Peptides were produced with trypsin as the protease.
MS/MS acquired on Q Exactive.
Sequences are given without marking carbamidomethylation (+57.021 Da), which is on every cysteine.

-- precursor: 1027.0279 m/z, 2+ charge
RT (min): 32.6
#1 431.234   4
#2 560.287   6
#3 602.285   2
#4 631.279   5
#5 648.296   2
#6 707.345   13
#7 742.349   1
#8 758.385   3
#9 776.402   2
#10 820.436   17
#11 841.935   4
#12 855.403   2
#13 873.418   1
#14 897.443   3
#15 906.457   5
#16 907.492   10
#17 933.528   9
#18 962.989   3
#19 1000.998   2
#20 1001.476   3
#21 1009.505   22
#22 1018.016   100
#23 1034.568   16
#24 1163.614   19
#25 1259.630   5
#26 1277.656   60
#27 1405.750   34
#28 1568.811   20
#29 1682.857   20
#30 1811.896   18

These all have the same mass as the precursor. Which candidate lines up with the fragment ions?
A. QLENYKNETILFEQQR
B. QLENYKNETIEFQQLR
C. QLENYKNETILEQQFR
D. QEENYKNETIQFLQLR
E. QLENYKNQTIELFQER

Result: A, QLENYKNETILFEQQR. Matched b and y ions per candidate: 17 for A, 14 for B, 15 for C, 1 for D and 11 for E.

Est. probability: 0.99
Fragment annotation:
  431.234 y3
  560.287 y4
  707.345 y5
  820.436 y6
  933.528 y7
  1034.568 y8
  1163.614 y9
  1277.656 y10
  1405.750 y11
  1568.811 y12
  1682.857 y13
  841.935 y13++
  1811.896 y14
  906.457 y14++
  962.989 y15++
  648.296 b5
  776.402 b6
  1259.630 y10-H2O
  897.443 y14-H2O++
  631.279 b5-NH3
  758.385 b6-H2O
  873.418 b7-NH3
  1001.476 b8-H2O
  1018.016 precursor-H2O++